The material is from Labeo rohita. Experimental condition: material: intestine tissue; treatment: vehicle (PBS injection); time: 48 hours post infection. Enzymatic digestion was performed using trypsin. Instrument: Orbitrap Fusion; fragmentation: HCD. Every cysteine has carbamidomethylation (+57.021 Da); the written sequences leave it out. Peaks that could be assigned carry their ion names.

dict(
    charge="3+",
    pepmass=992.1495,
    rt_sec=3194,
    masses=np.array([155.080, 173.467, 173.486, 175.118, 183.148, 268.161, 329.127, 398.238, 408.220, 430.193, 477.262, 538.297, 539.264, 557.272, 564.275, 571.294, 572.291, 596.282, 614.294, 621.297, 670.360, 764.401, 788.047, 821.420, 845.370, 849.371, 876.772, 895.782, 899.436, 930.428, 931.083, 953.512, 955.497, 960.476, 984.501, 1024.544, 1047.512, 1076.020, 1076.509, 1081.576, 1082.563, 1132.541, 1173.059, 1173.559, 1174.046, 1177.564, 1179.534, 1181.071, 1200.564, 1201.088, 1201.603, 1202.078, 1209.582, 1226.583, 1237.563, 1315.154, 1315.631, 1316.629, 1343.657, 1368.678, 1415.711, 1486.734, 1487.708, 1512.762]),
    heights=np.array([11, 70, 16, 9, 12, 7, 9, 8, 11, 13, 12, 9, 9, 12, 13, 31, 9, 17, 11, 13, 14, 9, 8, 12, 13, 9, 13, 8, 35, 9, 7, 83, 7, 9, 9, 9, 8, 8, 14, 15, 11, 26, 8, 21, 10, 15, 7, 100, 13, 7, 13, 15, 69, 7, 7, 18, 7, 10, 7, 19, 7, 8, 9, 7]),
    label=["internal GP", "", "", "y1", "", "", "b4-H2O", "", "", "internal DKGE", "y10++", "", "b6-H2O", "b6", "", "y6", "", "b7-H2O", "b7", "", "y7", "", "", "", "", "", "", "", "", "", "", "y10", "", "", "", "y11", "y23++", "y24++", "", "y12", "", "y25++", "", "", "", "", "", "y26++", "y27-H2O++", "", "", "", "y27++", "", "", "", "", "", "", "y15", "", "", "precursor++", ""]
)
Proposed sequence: GMTGPIGPP(ox)GP(ox)AGAP(ox)GDKGETGAP(ox)GLVGPNGAR
How sure: 30%
Alternatives: -
Measured neutral mass: 2973.427 Da